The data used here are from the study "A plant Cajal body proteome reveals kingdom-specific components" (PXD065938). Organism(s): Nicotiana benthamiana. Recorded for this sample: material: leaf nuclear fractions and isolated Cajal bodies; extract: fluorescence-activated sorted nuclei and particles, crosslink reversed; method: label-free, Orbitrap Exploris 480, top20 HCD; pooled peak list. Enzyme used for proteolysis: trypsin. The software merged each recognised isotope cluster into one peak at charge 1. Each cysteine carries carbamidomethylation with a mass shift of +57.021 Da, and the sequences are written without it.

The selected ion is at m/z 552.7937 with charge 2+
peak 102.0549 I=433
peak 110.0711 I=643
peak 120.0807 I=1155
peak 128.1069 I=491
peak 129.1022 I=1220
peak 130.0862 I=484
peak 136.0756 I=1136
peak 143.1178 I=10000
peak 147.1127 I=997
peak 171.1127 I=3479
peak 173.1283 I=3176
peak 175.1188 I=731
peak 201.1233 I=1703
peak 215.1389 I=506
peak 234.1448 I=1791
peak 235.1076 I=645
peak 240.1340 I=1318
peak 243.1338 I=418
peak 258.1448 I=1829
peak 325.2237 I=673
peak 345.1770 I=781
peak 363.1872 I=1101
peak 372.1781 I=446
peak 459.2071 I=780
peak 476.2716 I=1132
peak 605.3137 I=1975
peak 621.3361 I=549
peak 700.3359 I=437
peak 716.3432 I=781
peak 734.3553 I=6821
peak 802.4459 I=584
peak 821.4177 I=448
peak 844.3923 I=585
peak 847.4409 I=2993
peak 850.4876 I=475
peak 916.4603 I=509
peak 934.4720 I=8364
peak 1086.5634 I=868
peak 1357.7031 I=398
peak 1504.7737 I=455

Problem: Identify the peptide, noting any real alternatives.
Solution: GLSLEEIESK, 99%

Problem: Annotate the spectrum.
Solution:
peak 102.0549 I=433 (imm(E))
peak 110.0711 I=643 (none)
peak 120.0807 I=1155 (none)
peak 128.1069 I=491 (none)
peak 129.1022 I=1220 (y1-H2O+)
peak 130.0862 I=484 (y1-NH3+)
peak 136.0756 I=1136 (none)
peak 143.1178 I=10000 (a2+)
peak 147.1127 I=997 (y1+)
peak 171.1127 I=3479 (b2+)
peak 173.1283 I=3176 (int(LS-CO))
peak 175.1188 I=731 (none)
peak 201.1233 I=1703 (int(LS))
peak 215.1389 I=506 (int(LE-CO))
peak 234.1448 I=1791 (y2+)
peak 235.1076 I=645 (none)
peak 240.1340 I=1318 (b3-H2O+)
peak 243.1338 I=418 (int(LE))
peak 258.1448 I=1829 (b3+)
peak 325.2237 I=673 (none)
peak 345.1770 I=781 (y3-H2O+)
peak 363.1872 I=1101 (y3+)
peak 372.1781 I=446 (int(LEE))
peak 459.2071 I=780 (int(SLEE))
peak 476.2716 I=1132 (y4+)
peak 605.3137 I=1975 (y5+)
peak 621.3361 I=549 (none)
peak 700.3359 I=437 (none)
peak 716.3432 I=781 (y6-H2O+)
peak 734.3553 I=6821 (y6+)
peak 802.4459 I=584 (none)
peak 821.4177 I=448 (none)
peak 844.3923 I=585 (none)
peak 847.4409 I=2993 (y7+)
peak 850.4876 I=475 (none)
peak 916.4603 I=509 (y8-H2O+)
peak 934.4720 I=8364 (y8+)
peak 1086.5634 I=868 (none)
peak 1357.7031 I=398 (none)
peak 1504.7737 I=455 (none)

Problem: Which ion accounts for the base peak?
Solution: m/z 143.1178 represents a2+, namely the first 2 residues (GL), charge 1+, minus CO.

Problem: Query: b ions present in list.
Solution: b2 and b3.

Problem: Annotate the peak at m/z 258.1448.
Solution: The peak at m/z 258.1448 is the ion b3+, which here means the first 3 residues (GLS), charge 1+.

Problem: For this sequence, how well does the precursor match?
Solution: Calculated m/z 552.7928 implies an error of +1.7 ppm.